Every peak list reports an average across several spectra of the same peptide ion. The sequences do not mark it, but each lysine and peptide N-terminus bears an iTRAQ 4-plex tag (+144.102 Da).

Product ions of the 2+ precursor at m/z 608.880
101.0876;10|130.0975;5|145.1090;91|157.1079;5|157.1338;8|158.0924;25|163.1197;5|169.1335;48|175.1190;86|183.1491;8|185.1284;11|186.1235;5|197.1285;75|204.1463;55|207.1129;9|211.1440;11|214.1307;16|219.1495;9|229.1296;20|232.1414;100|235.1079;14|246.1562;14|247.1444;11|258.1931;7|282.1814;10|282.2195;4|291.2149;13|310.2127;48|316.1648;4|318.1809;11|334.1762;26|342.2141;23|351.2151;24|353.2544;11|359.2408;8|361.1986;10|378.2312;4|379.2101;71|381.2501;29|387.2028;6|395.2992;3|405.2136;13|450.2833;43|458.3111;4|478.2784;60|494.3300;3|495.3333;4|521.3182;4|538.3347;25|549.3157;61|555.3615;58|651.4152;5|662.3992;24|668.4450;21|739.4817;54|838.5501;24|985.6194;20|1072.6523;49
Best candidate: SFVALPVIAR
Reliability: almost certain
PTMs: only the fixed ones
Formula: C55[13C]3H97N14[15N]O13
Theoretical neutral mass: 1215.7461 Da
Explained intensity: 85%
Protein match: Small ribosomal subunit protein uS17c (RPS17, P16180)
Organism: Arabidopsis thaliana
Order not shown by the fragments: none
Matched peaks:
whole tag 145.11
y1-H2O 157.11
AL-CO internal 157.13
y1-NH3 158.09
PV-CO internal 169.13
y1 175.12
LP-CO internal 183.15
AL internal 185.13
PV internal 197.13
a1 204.15
LP internal 211.14
FV-CO internal 219.15
y2-NH3 229.13
b1 232.14
y2 246.16
FV internal 247.14
ALP internal 282.18
LPV internal 310.21
FVA internal 318.18
y3-NH3 342.21
a2 351.22
y3 359.24
b2-H2O 361.20
b2 379.21
VALP internal 381.25
a3 450.28
y4 458.31
b3 478.28
a4 521.32
y5-NH3 538.33
b4 549.32
y5 555.36
y6-NH3 651.42
b5 662.40
y6 668.45
y7 739.48
y8 838.55
y9 985.62

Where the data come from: Species sampled: Arabidopsis thaliana. The experiment used HCD for fragmentation.